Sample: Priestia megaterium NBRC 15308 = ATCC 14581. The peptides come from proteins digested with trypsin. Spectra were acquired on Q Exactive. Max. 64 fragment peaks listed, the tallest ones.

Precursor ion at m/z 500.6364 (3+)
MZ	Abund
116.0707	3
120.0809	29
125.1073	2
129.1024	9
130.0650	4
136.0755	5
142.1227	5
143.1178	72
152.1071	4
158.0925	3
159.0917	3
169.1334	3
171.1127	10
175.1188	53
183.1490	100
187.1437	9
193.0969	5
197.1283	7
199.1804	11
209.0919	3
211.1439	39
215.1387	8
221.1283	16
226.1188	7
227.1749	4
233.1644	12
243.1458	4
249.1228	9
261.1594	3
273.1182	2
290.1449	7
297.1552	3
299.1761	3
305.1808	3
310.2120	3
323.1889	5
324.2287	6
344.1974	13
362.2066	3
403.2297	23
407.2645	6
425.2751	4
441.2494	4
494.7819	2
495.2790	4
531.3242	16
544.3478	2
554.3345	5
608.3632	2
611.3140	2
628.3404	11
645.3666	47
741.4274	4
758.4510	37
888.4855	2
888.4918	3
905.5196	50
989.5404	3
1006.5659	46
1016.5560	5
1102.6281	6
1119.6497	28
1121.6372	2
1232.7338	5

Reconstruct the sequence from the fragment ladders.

In neutral form, the 3+ precursor at m/z 500.6364 has a mass of 1498.887 Da.

y ions in order from the C-terminus, measured from water plus a proton (19.018):
y1 175.1188: +156.1010 = R
y2 290.1449: +115.0261 = D
y3 403.2297: +113.0848 = L/I
y4 531.3242: +128.0945 = K
y5 645.3666: +114.0424 = N
y6 758.4510: +113.0844 = L/I
y7 905.5196: +147.0686 = F
y8 1006.5659: +101.0463 = T
y9 1119.6497: +113.0838 = L/I
y10 1232.7338: +113.0841 = L/I
Intact peptide (MH+) less the final y ion: 267.16 = residues not identified by this step

The steps fix [267.16]LLTFLNKLDR, where a mass stands for residues that they leave open. Read L as L or I.

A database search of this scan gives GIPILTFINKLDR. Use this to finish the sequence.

267.16 = GIP (calculated 267.158)
The whole peptide comes to 1498.887 Da, against 1498.887 measured.

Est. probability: 0.99
Fragment assignments: 120.0809 -> imm(F), 143.1178 -> a2, 158.0925 -> y1-17, 171.1127 -> b2, 175.1188 -> y1, 183.1490 -> int. IP-28, 187.1437 -> int. LT-28, 197.1283 -> int. LT-18, 199.1804 -> int. IL-28, 211.1439 -> int. IP, 215.1387 -> int. LT, 221.1283 -> int. TF-28, 227.1749 -> int. IL, 233.1644 -> int. FI-28, 243.1458 -> int. NK, 249.1228 -> int. TF, 261.1594 -> int. FI, 273.1182 -> y2-17, 290.1449 -> y2, 323.1889 -> y5^2+, 324.2287 -> int. IPI, 344.1974 -> int. LTF-18, 362.2066 -> int. LTF, 403.2297 -> y3, 425.2751 -> int. PILT, 494.7819 -> y8-18^2+, 495.2790 -> y8-17^2+, 531.3242 -> y4, 608.3632 -> y10-17^2+, 628.3404 -> y5-17, 645.3666 -> y5, 741.4274 -> y6-17, 758.4510 -> y6, 888.4918 -> y7-17, 905.5196 -> y7, 989.5404 -> y8-17, 1006.5659 -> y8, 1102.6281 -> y9-17, 1119.6497 -> y9, 1232.7338 -> y10